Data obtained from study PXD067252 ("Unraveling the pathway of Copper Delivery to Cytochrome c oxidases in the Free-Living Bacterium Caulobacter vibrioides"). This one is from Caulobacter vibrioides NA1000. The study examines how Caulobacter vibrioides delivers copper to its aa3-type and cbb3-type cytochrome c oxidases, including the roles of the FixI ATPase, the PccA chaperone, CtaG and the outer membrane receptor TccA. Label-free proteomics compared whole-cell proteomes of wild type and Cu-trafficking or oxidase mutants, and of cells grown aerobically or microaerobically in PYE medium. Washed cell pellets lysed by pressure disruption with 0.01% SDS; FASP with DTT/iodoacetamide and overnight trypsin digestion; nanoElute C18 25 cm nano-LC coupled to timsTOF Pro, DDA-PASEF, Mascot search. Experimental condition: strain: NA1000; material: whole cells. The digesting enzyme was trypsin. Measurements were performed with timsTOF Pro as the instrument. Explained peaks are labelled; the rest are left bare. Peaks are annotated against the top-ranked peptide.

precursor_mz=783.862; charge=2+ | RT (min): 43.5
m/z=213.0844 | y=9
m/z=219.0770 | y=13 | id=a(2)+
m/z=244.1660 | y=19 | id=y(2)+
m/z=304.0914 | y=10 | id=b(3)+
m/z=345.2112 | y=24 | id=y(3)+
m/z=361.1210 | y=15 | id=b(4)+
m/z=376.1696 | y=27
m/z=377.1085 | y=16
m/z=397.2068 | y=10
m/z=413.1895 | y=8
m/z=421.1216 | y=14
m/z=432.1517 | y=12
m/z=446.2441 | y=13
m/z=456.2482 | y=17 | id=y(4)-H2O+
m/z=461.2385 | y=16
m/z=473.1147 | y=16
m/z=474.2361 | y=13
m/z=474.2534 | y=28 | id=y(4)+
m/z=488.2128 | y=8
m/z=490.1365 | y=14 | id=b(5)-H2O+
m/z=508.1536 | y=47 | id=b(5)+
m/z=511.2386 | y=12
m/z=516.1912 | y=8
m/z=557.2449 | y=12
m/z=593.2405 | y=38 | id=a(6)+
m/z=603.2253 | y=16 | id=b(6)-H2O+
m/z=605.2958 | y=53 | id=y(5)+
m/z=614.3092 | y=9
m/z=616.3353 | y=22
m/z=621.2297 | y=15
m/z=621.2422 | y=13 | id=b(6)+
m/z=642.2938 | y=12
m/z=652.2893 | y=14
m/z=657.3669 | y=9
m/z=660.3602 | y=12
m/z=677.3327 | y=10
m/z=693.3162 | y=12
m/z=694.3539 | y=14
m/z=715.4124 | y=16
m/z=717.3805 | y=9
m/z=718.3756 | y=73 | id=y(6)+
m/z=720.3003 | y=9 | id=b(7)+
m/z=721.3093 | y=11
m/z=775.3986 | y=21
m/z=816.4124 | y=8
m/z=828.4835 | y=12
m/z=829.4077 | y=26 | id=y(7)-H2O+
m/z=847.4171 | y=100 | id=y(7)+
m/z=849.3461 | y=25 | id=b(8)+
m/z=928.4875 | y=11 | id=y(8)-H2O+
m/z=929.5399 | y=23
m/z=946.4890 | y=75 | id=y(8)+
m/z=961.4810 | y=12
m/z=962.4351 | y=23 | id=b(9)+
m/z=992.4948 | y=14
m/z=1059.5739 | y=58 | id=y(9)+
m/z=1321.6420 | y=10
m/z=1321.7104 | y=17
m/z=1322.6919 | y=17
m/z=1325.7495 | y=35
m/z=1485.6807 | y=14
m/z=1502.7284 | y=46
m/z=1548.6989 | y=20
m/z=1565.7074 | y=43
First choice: DMGGM[Oxidation]LVELMETPK (0.70) / DM[Oxidation]GGMLVELMETPK (0.30)
Precursor neutral mass: 1565.709 Da